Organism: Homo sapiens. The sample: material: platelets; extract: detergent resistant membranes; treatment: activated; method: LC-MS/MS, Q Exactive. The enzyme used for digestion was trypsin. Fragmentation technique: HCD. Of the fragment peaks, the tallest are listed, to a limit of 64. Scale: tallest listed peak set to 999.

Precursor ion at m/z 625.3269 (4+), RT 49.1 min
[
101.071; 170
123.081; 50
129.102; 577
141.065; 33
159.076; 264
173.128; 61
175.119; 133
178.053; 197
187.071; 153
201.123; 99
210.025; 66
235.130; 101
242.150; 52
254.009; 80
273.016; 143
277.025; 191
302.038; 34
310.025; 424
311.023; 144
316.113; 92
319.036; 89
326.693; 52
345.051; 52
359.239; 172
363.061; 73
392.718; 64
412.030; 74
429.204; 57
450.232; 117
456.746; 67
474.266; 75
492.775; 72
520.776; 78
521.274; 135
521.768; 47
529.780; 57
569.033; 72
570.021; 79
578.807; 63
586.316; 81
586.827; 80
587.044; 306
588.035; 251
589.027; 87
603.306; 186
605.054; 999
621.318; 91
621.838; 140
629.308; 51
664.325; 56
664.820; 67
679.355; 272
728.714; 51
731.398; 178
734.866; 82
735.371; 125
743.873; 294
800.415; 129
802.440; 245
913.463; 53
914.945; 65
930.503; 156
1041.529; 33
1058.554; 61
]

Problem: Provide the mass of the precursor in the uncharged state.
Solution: Neutral mass: 2497.278 Da; formula: (m/z − 1.00728) × 4.

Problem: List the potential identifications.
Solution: {"DAKNKLNDLEDALQQAKEDLAR": "high, 99%"}

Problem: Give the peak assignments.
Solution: 101.071 = imm(Q) | 159.076 = a2 | 175.119 = y1 | 187.071 = b2 | 242.150 = int(LQ) | 316.113 = int(EDA) | 326.693 = b6-H2O^2+ | 359.239 = y3 | 392.718 = b7^2+ | 429.204 = b4 | 450.232 = b8^2+ | 456.746 = y8-H2O^2+ | 474.266 = y4 | 520.776 = y9-H2O^2+ | 521.274 = y9-NH3^2+ | 529.780 = y9^2+ | 578.807 = y20^4+ | 586.316 = y10^2+ | 603.306 = y5 | 621.838 = y11^2+ | 664.325 = b12^2+ | 679.355 = y12^2+ | 728.714 = y19^3+ | 731.398 = y6 | 734.866 = y13-H2O^2+ | 735.371 = y13-NH3^2+ | 743.873 = y13^2+ | 800.415 = y14^2+ | 802.440 = y7 | 913.463 = y8-NH3 | 914.945 = y16^2+ | 930.503 = y8 | 1041.529 = y9-NH3 | 1058.554 = y9